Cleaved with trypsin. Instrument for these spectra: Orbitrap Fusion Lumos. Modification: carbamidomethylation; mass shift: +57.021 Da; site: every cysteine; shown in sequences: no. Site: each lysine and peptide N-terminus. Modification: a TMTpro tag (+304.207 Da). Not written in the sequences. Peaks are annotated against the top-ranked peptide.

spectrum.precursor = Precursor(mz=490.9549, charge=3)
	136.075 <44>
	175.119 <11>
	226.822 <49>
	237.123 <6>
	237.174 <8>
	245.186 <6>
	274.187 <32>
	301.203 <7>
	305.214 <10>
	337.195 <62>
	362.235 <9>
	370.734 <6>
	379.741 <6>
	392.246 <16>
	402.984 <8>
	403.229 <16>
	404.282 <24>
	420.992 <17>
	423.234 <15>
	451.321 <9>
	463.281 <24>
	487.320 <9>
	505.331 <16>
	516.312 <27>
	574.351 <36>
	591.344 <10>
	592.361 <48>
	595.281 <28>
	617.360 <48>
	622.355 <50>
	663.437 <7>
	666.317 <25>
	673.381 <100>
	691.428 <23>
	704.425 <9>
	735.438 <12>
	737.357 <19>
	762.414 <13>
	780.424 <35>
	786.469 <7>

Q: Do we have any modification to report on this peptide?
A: The answer is no.

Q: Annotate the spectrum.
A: 136.08 is Imm-Y | 175.12 is y1 | 274.19 is y2 | 305.21 is cleaved tag | 403.23 is y3 | 404.28 is b1 | 487.32 is b2-H2O | 505.33 is b2 | 516.31 is y4 | 574.35 is b3-H2O | 592.36 is b3 | 617.36 is y5 | 663.44 is a4 | 691.43 is b4 | 762.41 is y6-H2O | 780.42 is y6

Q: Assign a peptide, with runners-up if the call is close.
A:
- VTSVYTLEVR [secure, 99%]
Likely co-fragmented peptide: SVMLAAGDTFR, 3+, precursor 491.27. Ions: 423.23 is y3 | 595.28 is y5 | 622.36 is b3 | 666.32 is y6 | 735.44 is b4 | 737.36 is y7